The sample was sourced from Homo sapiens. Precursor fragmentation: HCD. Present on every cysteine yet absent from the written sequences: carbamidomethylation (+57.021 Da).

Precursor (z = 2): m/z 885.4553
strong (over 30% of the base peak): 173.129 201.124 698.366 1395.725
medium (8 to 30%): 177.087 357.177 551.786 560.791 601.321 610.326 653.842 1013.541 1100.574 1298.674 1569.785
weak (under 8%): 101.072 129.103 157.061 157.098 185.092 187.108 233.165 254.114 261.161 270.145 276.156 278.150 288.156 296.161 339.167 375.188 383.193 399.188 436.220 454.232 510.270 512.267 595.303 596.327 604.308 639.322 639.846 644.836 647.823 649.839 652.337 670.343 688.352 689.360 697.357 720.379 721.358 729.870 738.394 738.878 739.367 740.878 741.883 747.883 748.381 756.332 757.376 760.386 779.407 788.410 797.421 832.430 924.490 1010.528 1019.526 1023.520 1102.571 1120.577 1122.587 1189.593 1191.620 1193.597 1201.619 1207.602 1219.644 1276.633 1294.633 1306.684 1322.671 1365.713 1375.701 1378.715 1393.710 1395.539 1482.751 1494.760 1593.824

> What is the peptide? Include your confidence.
TVSSPPTSPRPGSAATVSA, probability 0.99

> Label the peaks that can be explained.
177.087: y2; 276.156: y3; 760.386: y9; 1013.541: y11; 1100.574: y12; 1201.619: y13; 1298.674: y14; 649.839: y14²⁺; 1395.725: y15; 698.366: y15²⁺; 1482.751: y16; 741.883: y16²⁺; 1569.785: y17; 201.124: b2; 288.156: b3; 375.188: b4; 670.343: b7; 757.376: b8; 1010.528: b10; 1322.671: b14; 1393.710: b15; 697.357: b15²⁺; 1494.760: b16; 747.883: b16²⁺; 1593.824: b17; 797.421: b17²⁺; 689.360: y15-H2O²⁺; 270.145: b3-H2O; 357.177: b4-H2O; 454.232: b5-H2O; 652.337: b7-H2O; 739.367: b8-H2O; 1375.701: b15-H2O; 688.352: b15-H2O²⁺; 738.878: b16-H2O²⁺; 788.410: b17-H2O²⁺; 173.129: a2; 1365.713: a15; 157.098: SP-CO internal; 185.092: SP internal; 187.108: VS internal; 278.150: PPT-H2O internal; 296.161: PPT internal; 383.193: SPPT internal; 748.381: b16²⁺ M+1

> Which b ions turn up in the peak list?
b2, b3, b4, b7, b8, b10, b14, b15, b16 and b17.

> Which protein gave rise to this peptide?
Signal recognition particle subunit SRP72 (SRP72, O76094), residues 618 to 636.

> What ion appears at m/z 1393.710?
Ion b15 is the peak at m/z 1393.710: the first 15 residues (TVSSPPTSPRPGSAA), charge 1+.

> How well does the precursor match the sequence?
The theoretical m/z is 885.4550, which gives an error of +0.3 ppm.